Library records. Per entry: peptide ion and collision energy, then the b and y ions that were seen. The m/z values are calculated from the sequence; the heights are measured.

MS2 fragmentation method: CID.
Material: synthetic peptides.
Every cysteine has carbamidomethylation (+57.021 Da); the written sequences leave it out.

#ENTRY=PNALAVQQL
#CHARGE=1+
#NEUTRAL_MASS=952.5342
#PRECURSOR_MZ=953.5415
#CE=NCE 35
# m/z,intensidad,asignación
283.140,100,b3
388.219,70,y3
396.224,150,b4
467.261,490,b5
487.287,60,y4
558.325,120,y5
566.330,999,b6
671.409,80,y6
694.388,669,b7
742.446,80,y7
822.447,959,b8
856.489,10,y8

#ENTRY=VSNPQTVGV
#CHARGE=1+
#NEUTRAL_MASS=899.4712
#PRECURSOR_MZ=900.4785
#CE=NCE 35
# m/z,intensidad,asignación
526.262,40,b5
600.335,200,y6
627.310,120,b6
714.378,60,y7
726.378,999,b7
783.400,90,b8

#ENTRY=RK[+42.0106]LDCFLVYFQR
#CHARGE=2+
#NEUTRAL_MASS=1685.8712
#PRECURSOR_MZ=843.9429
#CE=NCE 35
# m/z,intensidad,asignación
327.214,10,b2
413.235,30,y6^2+
431.716,20,b6^2+
440.298,20,b3
450.246,40,y3
488.258,50,b7^2+
537.792,220,b8^2+
555.325,949,b4
613.309,80,y4
619.324,40,b9^2+
624.298,20,y9^2+
680.840,100,y10^2+
692.858,40,b10^2+
712.378,70,y5
715.356,80,b5
756.887,40,b11^2+
765.892,30,y11^2+
825.462,50,y6
862.424,50,b6
972.530,40,y7
975.508,110,b7
1074.576,270,b8
1132.561,999,y8
1237.640,130,b9
1247.588,40,y9
1360.672,60,y10
1384.708,90,b10
1512.767,130,b11
1530.777,50,y11

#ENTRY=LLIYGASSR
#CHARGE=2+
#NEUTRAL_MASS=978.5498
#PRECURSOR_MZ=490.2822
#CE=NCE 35
# m/z,intensidad,asignación
175.119,40,y1
227.175,689,b2
262.151,50,y2
340.259,320,b3
349.183,100,y3
377.198,340,y7^2+
420.220,110,y4
433.740,30,y8^2+
477.242,589,y5
503.323,120,b4
560.344,50,b5
631.381,80,b6
640.305,889,y6
718.413,40,b7
753.389,999,y7
805.445,10,b8
866.473,30,y8